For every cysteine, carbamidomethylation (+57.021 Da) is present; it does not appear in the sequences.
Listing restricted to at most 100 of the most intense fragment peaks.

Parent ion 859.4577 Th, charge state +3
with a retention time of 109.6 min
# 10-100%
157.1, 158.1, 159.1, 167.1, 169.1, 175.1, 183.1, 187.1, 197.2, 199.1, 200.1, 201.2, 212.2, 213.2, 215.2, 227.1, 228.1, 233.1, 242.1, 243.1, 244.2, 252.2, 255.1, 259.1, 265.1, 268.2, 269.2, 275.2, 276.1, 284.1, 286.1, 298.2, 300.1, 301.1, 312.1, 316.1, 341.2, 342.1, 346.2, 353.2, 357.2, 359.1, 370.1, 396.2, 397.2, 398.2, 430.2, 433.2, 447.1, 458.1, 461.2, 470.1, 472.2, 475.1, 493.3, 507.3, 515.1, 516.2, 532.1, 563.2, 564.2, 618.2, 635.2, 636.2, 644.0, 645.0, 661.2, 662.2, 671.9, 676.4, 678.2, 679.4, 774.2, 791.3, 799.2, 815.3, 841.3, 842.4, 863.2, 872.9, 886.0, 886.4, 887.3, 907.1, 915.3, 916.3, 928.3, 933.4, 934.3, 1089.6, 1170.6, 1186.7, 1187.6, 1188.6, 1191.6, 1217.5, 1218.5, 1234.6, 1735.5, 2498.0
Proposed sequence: (+43.01)-RYEGEIIQSDRPGENILLFKR
Chance of being right: 90%
Also possible: nothing close
Mods: carbamylation on the N-terminus
Formula: C113H182N34O35
Calculated mass: 2575.3507 Da
Error: +0.2 ppm
Share of listed intensity explained: 31%
Bond coverage: 10 of 20
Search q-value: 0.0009
Protein match: Lactaldehyde dehydrogenase (aldA, P25553)
Species: Escherichia coli
Order not shown by the fragments: Y2-G4, I7-D10, G13-I16, L18-K20
Marked peaks:
m/z 157.1: y1-H2O
m/z 158.1: y1-NH3
m/z 175.1: y1
m/z 200.1: b1
m/z 275.2: b4^2
m/z 286.1: y2-NH3
m/z 346.2: b2-NH3
m/z 396.2: b6^2 or y10^3
m/z 433.2: y3-NH3
m/z 475.1: b3-NH3
m/z 532.1: b4-NH3
m/z 563.2: y4
m/z 618.2: b10^2
m/z 661.2: b5-NH3
m/z 662.2: b5-NH3 iso1
m/z 671.9: y11^2
m/z 676.4: y5
m/z 678.2: b5
m/z 679.4: b5 iso1
m/z 791.3: b6
m/z 1089.6: y9
m/z 1186.7: y10
m/z 1187.6: y10 iso1
m/z 1234.6: b10

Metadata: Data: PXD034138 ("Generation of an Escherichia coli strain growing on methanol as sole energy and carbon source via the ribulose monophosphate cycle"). Organism(s): Escherichia coli. Sample details: material: cells. The digestion used trypsin. The experiment used Orbitrap Fusion Lumos as its mass spectrometer. Fragment masses are of low resolution, good to about 0.5 m/z.